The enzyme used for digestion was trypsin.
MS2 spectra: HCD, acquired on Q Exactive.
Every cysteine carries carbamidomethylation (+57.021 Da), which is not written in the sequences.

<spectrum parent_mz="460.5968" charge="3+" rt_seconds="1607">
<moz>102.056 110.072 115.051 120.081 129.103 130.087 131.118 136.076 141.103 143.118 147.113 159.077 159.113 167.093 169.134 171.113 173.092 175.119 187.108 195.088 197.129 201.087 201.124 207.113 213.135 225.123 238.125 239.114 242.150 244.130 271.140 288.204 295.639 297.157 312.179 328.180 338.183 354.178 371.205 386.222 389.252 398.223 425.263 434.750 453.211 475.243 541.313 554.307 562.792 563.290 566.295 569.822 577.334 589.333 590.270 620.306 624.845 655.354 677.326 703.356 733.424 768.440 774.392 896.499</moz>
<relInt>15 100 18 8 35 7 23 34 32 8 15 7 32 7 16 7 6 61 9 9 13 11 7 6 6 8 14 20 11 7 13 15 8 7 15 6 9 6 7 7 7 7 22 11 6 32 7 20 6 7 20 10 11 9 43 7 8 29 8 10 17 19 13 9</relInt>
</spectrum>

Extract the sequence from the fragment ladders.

From precursor m/z 460.5968 and charge 3+, the neutral mass comes to 1378.769 Da.

y-ion series, C-terminus onward, starting at 19.018 (water plus a proton):
y1 175.119: +156.101 = R
y2 288.204: +113.085 = L/I
y3 425.263: +137.059 = H
y4 554.307: +129.044 = E
y5 655.354: +101.047 = T
y6 768.440: +113.086 = L/I
y7 896.499: +128.059 = Q
Final y -> MH+: 483.28 = an open gap

Together the steps give [gap 483.28]QLTEHLR, with each open stretch written as its mass. L is written for L/I.

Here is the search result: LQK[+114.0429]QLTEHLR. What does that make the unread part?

LQK[+114.0429] accounts for the 483.28 gap (calc. 483.281).
Whole peptide: calculated 1378.768 Da, measured 1378.769.

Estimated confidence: 99%
Assigned peaks: 102.056 -> Imm-E | 110.072 -> Imm-H | 175.119 -> y1 | 213.135 -> y3(2+) | 225.123 -> b2-NH3 | 242.150 -> b2 | 288.204 -> y2 | 328.180 -> y5(2+) | 425.263 -> y3 | 554.307 -> y4 | 569.822 -> y8(2+) | 624.845 -> y9-H2O(2+) | 655.354 -> y5 | 768.440 -> y6 | 896.499 -> y7